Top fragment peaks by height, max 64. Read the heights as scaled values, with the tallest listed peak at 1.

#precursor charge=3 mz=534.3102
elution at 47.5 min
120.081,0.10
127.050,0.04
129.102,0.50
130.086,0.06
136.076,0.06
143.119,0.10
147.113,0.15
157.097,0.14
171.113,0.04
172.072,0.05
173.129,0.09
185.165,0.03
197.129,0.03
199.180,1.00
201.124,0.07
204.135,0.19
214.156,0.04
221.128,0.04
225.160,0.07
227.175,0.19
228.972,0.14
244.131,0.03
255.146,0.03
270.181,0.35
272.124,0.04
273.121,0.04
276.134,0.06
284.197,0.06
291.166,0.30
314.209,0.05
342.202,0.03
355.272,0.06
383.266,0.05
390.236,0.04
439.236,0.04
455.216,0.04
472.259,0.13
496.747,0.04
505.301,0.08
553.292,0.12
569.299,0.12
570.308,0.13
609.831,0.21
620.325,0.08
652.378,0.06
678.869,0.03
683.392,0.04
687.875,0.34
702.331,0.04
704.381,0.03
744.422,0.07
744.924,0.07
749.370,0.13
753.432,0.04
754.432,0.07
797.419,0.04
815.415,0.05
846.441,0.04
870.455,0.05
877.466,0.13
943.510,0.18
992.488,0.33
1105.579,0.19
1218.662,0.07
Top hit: LIGVLLN[Deamidated]KEDTISGK
Reliability: almost certain
Not ruled out: none in contention
PTMs: deamidation on N7
Monoisotopic mass: 1599.9083 Da
Matched intensity: 74%
Bonds covered: 13 of 14
Stretches of unproven order: T11-I12
Ions assigned: {"a_2": 199.180, "y_1-H2O": 129.102, "internal IGV": 270.181, "y_13(2+)": 687.875, "y_9": 992.488, "y_3": 291.166, "y_11(2+)": 609.831, "b_2": 227.175, "y_10": 1105.579, "y_2": 204.135, "y_1": 147.113, "internal GV": 157.097, "y_8": 877.466, "y_7": 749.370, "y_10(2+)": 553.292, "internal IG-CO": 143.119, "internal IS-CO": 173.129, "y_5": 505.301, "y_6": 620.325, "y_14(2+)+i": 744.924, "y_14(2+)": 744.422, "y_11": 1218.662, "internal IS": 201.124, "b_3": 284.197, "y_1-NH3": 130.086, "a_4": 355.272, "b_4": 383.266, "internal IG": 171.113, "y_9(2+)": 496.747, "y_8(2+)": 439.236, "y_13-H2O(2+)": 678.869, "internal N[Deamidated]K": 244.131, "internal LLN[Deamidated]": 342.202}

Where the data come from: For digestion, trypsin was used. The instrument in this experiment was Orbitrap Exploris 480; ions were fragmented by HCD.